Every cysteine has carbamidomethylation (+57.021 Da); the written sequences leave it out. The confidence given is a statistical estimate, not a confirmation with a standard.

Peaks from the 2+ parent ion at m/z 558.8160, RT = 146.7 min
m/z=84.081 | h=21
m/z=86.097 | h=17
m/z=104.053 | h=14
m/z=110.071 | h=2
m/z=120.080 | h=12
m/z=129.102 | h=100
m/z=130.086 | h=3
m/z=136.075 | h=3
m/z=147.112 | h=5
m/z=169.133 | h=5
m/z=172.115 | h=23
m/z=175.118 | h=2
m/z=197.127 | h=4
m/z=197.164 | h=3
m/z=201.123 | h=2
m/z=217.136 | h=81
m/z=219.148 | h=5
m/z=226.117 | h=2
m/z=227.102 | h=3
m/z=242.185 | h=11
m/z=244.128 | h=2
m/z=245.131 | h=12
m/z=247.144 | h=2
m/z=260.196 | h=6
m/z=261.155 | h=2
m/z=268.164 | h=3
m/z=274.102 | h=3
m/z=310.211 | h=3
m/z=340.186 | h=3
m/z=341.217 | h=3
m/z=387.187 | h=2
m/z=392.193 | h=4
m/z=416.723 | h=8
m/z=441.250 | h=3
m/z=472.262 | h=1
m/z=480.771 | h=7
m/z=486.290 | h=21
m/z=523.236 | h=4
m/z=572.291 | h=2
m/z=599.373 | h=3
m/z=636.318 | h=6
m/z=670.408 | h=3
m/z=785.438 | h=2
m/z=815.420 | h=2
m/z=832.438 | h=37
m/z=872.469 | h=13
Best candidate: [Carbamyl]-IKPVLMMNK
Assignment confidence: 0.99
Modified residues: carbamylation on the N-terminus; Calculated monoisotopic mass: 1115.6195 Da; Mass error: -1.8 ppm; Backbone bonds with an ion: 7 of 8; Neutral mass: 1115.617 Da; Residues whose order the peaks leave open: P3-V4
Assigned peaks:
m/z=84.081 | h=21 | assignment=imm. K-NH3
m/z=86.097 | h=17 | assignment=imm. L/I
m/z=104.053 | h=14 | assignment=imm. M
m/z=110.071 | h=2 | assignment=unknown
m/z=120.080 | h=12 | assignment=unknown
m/z=129.102 | h=100 | assignment=a1+
m/z=130.086 | h=3 | assignment=y1-NH3+
m/z=136.075 | h=3 | assignment=unknown
m/z=147.112 | h=5 | assignment=y1+
m/z=169.133 | h=5 | assignment=internal PV-CO
m/z=172.115 | h=23 | assignment=unknown
m/z=175.118 | h=2 | assignment=unknown
m/z=197.127 | h=4 | assignment=internal PV
m/z=197.164 | h=3 | assignment=unknown
m/z=201.123 | h=2 | assignment=unknown
m/z=217.136 | h=81 | assignment=internal LM-CO
m/z=219.148 | h=5 | assignment=unknown
m/z=226.117 | h=2 | assignment=unknown
m/z=227.102 | h=3 | assignment=unknown
m/z=242.185 | h=11 | assignment=unknown
m/z=244.128 | h=2 | assignment=y2-NH3+
m/z=245.131 | h=12 | assignment=internal LM
m/z=247.144 | h=2 | assignment=unknown
m/z=260.196 | h=6 | assignment=unknown
m/z=261.155 | h=2 | assignment=y2+
m/z=268.164 | h=3 | assignment=b2-NH3+
m/z=274.102 | h=3 | assignment=unknown
m/z=310.211 | h=3 | assignment=internal PVL
m/z=340.186 | h=3 | assignment=unknown
m/z=341.217 | h=3 | assignment=unknown
m/z=387.187 | h=2 | assignment=unknown
m/z=392.193 | h=4 | assignment=y3+
m/z=416.723 | h=8 | assignment=y7++
m/z=441.250 | h=3 | assignment=internal PVLM
m/z=472.262 | h=1 | assignment=unknown
m/z=480.771 | h=7 | assignment=y8++
m/z=486.290 | h=21 | assignment=unknown
m/z=523.236 | h=4 | assignment=y4+
m/z=572.291 | h=2 | assignment=internal PVLMM
m/z=599.373 | h=3 | assignment=unknown
m/z=636.318 | h=6 | assignment=y5+
m/z=670.408 | h=3 | assignment=unknown
m/z=785.438 | h=2 | assignment=unknown
m/z=815.420 | h=2 | assignment=unknown
m/z=832.438 | h=37 | assignment=y7+
m/z=872.469 | h=13 | assignment=unknown

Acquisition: The origin of the sample is Homo sapiens. MS/MS fragmentation: HCD.